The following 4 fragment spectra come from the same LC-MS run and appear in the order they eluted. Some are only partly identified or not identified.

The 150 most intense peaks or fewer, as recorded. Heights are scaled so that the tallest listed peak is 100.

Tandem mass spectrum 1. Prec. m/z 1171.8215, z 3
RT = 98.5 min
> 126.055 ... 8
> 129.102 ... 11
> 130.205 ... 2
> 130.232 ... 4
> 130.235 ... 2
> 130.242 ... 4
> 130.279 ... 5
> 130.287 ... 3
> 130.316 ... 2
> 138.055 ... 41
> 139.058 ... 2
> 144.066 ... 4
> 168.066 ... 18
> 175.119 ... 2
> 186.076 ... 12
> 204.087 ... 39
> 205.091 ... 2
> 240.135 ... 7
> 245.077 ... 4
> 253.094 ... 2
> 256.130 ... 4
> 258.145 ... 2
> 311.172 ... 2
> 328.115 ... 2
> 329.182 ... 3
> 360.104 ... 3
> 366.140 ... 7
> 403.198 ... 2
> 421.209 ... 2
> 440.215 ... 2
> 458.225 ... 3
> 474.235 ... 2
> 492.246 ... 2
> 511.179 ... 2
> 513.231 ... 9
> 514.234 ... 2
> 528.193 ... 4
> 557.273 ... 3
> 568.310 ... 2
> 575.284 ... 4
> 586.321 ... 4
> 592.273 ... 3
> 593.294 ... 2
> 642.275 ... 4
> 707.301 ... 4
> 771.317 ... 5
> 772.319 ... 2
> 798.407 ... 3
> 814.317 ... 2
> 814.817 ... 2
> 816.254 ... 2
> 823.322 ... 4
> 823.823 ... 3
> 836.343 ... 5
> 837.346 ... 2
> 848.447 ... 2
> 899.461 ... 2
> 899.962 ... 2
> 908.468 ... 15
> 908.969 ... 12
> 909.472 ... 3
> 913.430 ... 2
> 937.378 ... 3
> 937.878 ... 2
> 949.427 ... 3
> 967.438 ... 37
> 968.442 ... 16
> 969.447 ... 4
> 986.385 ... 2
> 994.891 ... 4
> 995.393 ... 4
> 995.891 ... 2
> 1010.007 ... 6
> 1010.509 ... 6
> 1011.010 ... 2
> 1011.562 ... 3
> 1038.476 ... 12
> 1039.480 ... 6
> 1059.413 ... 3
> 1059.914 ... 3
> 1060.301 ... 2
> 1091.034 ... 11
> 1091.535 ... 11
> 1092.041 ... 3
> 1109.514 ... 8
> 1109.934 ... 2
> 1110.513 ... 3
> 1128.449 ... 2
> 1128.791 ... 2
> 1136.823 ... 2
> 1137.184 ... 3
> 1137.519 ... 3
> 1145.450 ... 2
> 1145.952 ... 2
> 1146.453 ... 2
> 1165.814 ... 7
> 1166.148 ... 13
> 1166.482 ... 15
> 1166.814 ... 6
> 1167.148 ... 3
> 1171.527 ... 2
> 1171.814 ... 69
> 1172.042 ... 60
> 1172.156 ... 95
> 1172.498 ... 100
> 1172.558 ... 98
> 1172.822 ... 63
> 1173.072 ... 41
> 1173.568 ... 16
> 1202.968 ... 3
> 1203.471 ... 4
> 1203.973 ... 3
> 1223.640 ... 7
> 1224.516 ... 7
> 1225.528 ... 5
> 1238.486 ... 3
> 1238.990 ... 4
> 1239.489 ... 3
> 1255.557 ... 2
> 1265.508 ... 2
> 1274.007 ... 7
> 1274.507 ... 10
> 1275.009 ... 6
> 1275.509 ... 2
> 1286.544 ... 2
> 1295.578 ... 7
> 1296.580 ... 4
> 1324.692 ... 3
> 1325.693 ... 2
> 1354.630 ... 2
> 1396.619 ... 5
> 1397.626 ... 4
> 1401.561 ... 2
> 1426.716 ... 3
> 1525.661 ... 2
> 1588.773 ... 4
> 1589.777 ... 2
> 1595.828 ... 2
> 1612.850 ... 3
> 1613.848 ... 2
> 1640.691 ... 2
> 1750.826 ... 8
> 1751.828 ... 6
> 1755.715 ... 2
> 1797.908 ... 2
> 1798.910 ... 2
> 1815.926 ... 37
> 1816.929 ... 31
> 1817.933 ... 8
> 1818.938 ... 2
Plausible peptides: unknown

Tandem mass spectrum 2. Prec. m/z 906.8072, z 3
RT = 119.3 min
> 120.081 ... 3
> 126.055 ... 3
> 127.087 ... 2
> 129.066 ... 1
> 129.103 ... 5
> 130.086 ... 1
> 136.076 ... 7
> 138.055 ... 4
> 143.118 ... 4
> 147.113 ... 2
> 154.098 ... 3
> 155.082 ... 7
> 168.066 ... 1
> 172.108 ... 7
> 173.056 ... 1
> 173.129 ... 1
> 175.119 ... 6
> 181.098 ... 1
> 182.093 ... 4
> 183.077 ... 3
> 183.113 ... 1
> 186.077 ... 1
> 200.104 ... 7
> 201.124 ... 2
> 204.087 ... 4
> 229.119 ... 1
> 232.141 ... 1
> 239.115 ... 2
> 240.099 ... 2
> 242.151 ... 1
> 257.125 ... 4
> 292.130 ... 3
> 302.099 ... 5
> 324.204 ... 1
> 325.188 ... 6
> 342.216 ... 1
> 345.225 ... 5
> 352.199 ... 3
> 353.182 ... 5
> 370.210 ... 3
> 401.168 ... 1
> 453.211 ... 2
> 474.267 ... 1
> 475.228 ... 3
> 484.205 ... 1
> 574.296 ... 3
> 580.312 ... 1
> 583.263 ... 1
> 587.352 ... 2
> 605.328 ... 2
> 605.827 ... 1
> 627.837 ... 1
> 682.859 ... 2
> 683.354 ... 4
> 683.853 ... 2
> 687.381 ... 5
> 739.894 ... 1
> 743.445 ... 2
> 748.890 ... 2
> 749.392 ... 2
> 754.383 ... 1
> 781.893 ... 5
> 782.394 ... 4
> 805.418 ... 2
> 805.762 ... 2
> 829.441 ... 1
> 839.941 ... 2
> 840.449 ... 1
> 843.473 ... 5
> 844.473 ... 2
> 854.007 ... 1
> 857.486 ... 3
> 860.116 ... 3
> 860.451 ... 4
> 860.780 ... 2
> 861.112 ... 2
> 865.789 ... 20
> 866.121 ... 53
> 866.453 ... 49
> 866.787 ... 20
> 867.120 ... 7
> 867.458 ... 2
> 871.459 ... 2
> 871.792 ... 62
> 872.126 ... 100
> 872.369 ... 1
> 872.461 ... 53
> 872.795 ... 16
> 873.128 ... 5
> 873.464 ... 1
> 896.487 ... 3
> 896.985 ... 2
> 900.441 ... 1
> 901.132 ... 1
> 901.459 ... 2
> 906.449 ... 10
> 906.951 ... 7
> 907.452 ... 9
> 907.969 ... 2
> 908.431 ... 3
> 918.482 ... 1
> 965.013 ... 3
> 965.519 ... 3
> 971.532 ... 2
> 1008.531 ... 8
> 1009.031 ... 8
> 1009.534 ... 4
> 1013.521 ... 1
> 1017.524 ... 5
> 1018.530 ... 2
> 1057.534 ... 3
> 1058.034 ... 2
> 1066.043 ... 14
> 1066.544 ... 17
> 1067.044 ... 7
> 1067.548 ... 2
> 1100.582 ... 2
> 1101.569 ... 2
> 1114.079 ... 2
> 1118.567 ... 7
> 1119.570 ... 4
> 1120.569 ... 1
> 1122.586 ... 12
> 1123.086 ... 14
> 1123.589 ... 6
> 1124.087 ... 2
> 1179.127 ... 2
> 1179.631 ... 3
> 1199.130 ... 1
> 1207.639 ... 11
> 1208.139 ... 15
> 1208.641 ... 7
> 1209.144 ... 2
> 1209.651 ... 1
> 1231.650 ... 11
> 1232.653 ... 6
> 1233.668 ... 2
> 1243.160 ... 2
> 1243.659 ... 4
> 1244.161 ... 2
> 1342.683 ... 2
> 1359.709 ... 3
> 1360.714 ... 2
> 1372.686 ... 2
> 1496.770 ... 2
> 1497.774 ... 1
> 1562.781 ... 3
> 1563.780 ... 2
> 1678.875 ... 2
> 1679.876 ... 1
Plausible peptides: none found

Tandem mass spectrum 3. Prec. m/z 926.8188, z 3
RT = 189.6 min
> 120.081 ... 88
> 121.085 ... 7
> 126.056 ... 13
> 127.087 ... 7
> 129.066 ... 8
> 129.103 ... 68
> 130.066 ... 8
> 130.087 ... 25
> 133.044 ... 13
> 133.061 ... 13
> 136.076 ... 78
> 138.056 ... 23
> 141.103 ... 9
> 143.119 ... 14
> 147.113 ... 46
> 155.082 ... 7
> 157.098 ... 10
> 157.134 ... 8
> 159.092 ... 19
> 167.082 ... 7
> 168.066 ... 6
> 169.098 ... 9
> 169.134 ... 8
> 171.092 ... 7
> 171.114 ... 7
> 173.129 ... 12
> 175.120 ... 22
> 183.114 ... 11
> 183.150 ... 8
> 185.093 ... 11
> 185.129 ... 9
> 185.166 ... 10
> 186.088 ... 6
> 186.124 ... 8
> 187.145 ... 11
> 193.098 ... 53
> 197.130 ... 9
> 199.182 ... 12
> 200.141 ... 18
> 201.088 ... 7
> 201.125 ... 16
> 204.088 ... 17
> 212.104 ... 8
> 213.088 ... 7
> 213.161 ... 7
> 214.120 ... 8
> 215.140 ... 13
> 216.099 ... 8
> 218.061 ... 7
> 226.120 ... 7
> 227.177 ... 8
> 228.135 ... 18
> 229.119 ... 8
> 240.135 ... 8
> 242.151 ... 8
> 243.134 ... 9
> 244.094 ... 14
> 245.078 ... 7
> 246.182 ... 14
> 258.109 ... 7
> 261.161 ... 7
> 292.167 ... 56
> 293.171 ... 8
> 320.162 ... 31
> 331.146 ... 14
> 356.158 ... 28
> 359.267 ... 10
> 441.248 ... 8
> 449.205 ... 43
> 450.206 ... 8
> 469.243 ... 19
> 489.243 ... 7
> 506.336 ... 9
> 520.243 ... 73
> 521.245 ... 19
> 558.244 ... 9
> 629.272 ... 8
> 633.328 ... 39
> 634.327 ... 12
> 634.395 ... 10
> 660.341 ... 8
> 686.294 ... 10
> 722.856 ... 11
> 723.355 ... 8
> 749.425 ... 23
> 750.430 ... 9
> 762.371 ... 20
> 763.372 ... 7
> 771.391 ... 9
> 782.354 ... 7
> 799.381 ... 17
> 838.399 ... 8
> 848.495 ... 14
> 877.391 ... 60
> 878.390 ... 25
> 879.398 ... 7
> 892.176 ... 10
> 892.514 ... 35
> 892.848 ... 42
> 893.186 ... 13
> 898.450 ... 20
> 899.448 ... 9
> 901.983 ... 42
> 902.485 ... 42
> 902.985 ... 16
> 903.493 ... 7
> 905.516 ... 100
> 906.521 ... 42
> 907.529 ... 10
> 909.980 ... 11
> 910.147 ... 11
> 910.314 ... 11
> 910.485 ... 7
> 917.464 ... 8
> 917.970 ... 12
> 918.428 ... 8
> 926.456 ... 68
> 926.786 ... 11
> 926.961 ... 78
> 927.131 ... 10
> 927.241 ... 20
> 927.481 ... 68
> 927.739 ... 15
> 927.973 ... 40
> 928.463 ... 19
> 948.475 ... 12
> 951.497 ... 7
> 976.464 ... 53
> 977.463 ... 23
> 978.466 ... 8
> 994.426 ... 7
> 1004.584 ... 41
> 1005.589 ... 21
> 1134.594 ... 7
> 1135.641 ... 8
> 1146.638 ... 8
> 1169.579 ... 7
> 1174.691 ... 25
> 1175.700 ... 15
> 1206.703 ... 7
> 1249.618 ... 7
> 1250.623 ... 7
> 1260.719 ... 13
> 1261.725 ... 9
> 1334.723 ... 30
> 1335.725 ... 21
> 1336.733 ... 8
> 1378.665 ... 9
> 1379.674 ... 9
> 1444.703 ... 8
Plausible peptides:
1. (+57.02)-YVEAIEDVPSGNIC(+57.02)GLVGVDQFLVK (confidence 75%)
Peak identities: 905.516: y8; 120.081: Imm-F; 136.076: Imm-Y; 520.243: b4; 129.103: y1-18; 877.391: b7; 292.167: a2; 193.098: a1; 976.464: b8; 147.113: y1; 449.205: b3; 901.983: y17^2; 906.521: y8 iso1; 902.485: y17^2 iso1; 1004.584: y9; 633.328: b5; 320.162: b2; 1334.723: y12; 356.158: internal-PSGN; 1174.691: y11; 130.087: y1-17; 878.390: b7 iso1; 977.463: b8 iso1; 749.425: y6; 1335.725: y12 iso1; 1005.589: y9 iso1; 762.371: b6; 521.245: b4 iso1; 469.243: internal-PSGNI; 200.141: internal-NI-28; 228.135: internal-NI; 902.985: y17^2 iso2; 201.125: internal-VE-28; 1175.700: y11 iso1; 143.119: internal-GL-28; 244.094: internal-DQ; 246.182: y2; 331.146: internal-IC(+57.02)G; 848.495: y7; 133.044: Imm-C(cam); 215.140: internal-IE-28; 948.475: a8; 634.327: b5 iso1; 185.093: internal-PS; 185.166: internal-LV-28; 907.529: y8 iso2; 157.098: internal-VG; 634.395: y5; 359.267: y3; 197.130: internal-VP; 506.336: y4; 750.430: y6 iso1; 243.134: internal-IE; 185.129: internal-AI; 216.099: internal-DQ-28; 169.134: internal-VP-28; 293.171: a2 iso1; 157.134: internal-AI-28; 229.119: internal-VE; 1444.703: b13; 978.466: b8 iso2; 1336.733: y12 iso2; 629.272: internal-PSGNIC(+57.02); 450.206: b3 iso1; 121.085: Imm-F iso1; 201.088: internal-EA; 903.493: y17^2 iso3; 879.398: b7 iso2; 213.161: internal-LV; 245.078: internal-ED; 261.161: internal-FL; 218.061: internal-C(+57.02)G; 171.114: internal-GL; 763.372: b6 iso1; 167.082: internal-PS-18

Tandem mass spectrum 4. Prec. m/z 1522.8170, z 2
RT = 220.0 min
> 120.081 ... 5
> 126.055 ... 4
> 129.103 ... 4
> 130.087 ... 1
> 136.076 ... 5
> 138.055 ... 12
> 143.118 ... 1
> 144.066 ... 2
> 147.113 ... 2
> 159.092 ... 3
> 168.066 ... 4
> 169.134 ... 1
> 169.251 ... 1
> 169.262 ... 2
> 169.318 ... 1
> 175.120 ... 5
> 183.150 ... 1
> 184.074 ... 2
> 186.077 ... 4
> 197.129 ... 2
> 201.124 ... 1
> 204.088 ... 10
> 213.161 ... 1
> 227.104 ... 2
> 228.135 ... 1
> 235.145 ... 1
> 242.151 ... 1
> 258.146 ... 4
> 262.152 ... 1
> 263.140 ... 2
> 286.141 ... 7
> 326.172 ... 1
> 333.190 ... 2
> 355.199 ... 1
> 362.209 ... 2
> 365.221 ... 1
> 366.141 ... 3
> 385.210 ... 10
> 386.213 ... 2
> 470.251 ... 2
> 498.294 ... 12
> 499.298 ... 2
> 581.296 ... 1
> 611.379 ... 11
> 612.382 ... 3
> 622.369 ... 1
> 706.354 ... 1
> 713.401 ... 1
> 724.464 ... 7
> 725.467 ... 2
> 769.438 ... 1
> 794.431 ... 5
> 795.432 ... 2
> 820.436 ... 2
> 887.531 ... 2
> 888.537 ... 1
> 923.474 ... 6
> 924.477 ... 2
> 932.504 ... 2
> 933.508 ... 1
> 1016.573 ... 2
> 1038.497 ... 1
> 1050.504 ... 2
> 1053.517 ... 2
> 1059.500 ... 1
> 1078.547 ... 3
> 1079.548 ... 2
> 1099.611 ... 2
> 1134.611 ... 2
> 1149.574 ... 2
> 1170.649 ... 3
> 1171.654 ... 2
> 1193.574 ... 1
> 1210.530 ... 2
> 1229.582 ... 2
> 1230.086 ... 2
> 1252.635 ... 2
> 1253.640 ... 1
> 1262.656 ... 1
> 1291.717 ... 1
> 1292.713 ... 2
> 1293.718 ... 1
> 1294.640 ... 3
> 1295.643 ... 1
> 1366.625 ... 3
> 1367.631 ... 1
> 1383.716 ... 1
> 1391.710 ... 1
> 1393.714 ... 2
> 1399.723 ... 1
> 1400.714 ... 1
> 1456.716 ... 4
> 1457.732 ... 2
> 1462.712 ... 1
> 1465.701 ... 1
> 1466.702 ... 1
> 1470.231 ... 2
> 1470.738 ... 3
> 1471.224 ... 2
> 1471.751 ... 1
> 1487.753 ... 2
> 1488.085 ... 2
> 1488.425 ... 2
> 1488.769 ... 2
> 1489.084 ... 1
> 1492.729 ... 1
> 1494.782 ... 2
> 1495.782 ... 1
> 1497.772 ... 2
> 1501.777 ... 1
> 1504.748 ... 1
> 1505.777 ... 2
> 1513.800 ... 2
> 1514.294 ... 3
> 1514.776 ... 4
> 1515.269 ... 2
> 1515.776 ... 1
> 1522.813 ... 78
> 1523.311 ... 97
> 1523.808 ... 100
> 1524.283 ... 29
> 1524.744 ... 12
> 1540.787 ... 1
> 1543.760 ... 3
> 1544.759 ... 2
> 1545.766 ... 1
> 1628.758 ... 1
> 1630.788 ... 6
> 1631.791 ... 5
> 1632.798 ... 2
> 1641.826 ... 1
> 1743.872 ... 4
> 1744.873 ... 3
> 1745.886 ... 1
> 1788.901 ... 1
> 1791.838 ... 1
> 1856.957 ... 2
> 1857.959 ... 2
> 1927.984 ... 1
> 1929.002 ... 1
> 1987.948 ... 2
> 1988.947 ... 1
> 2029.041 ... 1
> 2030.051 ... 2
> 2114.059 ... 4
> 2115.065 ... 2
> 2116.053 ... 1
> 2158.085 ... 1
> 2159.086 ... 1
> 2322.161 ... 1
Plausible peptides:
1. (+57.02)-DLVILLYETALLSSGFTLDEPQVHASR (confidence 75%)
Peak identities: 1523.808: prec^2 iso2; 1523.311: prec^2 iso1; 1522.813: prec^2; 498.294: b4; 611.379: b5; 385.210: b3; 724.464: b6; 286.141: b2; 1630.788: y15; 923.474: y8; 120.081: Imm-F; 136.076: Imm-Y; 794.431: y7; 1631.791: y15 iso1; 175.120: y1; 1743.872: y16; 258.146: a2; 1456.716: y13; 1170.649: b10-18; 1744.873: y16 iso1; 1543.760: y14; 1514.294: prec-18^2 iso1; 612.382: b5 iso1; 924.477: y8 iso1; 887.531: b7; 470.251: y4; 725.467: b6 iso1; 1856.957: y17; 1252.635: y11; 1857.959: y17 iso1; 499.298: b4 iso1; 386.213: b3 iso1; 1544.759: y14 iso1; 1171.654: b10-18 iso1; 1632.798: y15 iso2; 795.432: y7 iso1; 362.209: internal-FTL; 333.190: y3; 1099.611: b9-18; 227.104: internal-EP; 2030.051: y19 iso1; 1513.800: prec-18^2; 1016.573: b8; 1927.984: y18; 1929.002: y18 iso1; 262.152: y2; 2029.041: y19; 2159.086: y20 iso1; 1038.497: y9; 1253.640: y11 iso1; 228.135: internal-QV; 213.161: internal-LV; 1545.766: y14 iso2; 1745.886: y16 iso2; 888.537: b7 iso1; 2158.085: y20; 1383.716: b25-17^2; 201.124: internal-LS

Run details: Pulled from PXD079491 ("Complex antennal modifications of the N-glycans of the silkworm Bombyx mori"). organism=Bombyx mori. The study characterises the N-glycome and N-glycoproteome of the silkworm Bombyx mori larvae and pupae, including virus-susceptible and virus-resistant strains, and finds glucuronylated and phosphorylcholine-modified glycans. The deposited run is a HILIC-enriched tryptic glycopeptide sample used to identify which proteins carry these glycans. The sample: extract: HILIC glycopeptide enrichment, trypsin in-solution digest. Digestion enzyme: trypsin. Acquisition: HCD on Q Exactive HF.